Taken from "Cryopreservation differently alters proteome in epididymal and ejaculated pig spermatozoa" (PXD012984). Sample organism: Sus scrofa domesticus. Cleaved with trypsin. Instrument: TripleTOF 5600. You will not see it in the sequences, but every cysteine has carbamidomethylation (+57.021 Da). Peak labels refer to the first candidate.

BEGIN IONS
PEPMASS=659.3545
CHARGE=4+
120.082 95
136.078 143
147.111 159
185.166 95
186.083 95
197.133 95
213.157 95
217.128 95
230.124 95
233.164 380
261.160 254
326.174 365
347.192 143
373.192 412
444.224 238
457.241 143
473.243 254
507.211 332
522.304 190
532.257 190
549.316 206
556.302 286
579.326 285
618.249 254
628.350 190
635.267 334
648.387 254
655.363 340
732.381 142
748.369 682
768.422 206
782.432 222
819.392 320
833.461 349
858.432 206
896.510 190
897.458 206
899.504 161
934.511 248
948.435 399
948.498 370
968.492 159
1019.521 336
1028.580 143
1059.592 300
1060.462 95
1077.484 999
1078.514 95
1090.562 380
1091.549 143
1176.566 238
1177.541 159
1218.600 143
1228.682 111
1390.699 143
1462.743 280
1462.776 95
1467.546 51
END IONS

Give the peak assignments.
549.32 -> y4, 648.39 -> y5 +V, 833.46 -> y7 +GQ, 948.50 -> y8 +D, 1019.52 -> y9 +A, 1090.56 -> y10 +A, 1218.60 -> y11 +Q, 1462.74 -> y13 +PF, 213.16 -> b2 +VL, 655.36 -> b6, 896.51 -> b8 +LQ, 1059.59 -> b9 +Y, 185.17 -> a2, 444.22 -> internal PFQA, 120.08 -> imm. F, 136.08 -> imm. Y

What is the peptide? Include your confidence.
VLVDDILQYLPFQAADGQVQVFR, probability 99%

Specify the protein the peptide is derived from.
Fc gamma binding protein (FCGBP, A0A8D1ZJ65), residues 499 to 521; the same sequence is also encoded elsewhere (other genes: 3).

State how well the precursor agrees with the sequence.
The calculated m/z is 659.3536, so the error is +1.3 ppm.

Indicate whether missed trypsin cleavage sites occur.
There are none.